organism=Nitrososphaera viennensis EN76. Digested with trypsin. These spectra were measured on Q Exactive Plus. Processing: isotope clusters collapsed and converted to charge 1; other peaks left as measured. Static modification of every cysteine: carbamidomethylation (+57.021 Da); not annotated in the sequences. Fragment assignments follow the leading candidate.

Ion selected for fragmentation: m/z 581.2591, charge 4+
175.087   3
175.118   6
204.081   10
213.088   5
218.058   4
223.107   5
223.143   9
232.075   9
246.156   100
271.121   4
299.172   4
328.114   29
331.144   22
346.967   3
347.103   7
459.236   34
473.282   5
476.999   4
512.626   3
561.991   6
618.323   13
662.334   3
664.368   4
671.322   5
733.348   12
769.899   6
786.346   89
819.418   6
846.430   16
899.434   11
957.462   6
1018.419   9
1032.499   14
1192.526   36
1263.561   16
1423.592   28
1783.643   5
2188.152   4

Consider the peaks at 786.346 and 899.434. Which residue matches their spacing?
The residue matching the gap of 113.088 is leucine or isoleucine (L/I), residue mass 113.084.

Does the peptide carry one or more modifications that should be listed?
Modifications to report: none.

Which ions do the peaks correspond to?
175.12 is y1 | 204.08 is int(CA-CO) | 213.09 is int(PD) | 218.06 is int(CG) | 232.08 is int(CA) | 246.16 is y2 | 271.12 is b2-H2O | 328.11 is int(PDD) | 331.14 is int(CGL) | 347.10 is int(CGE) | 459.24 is b4 | 618.32 is y5 | 671.32 is b6 | 733.35 is y6 | 786.35 is b7 | 846.43 is y7 | 899.43 is b8 | 957.46 is y8-H2O | 1032.50 is y9 | 1192.53 is y10 | 1263.56 is y11 | 1423.59 is y12

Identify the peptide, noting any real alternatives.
{"KCGLPDDLCACGELDKEDAR": "high"}

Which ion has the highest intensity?
m/z 246.156 is assigned as y2, that is, the last 2 residues (AR), charge 1+.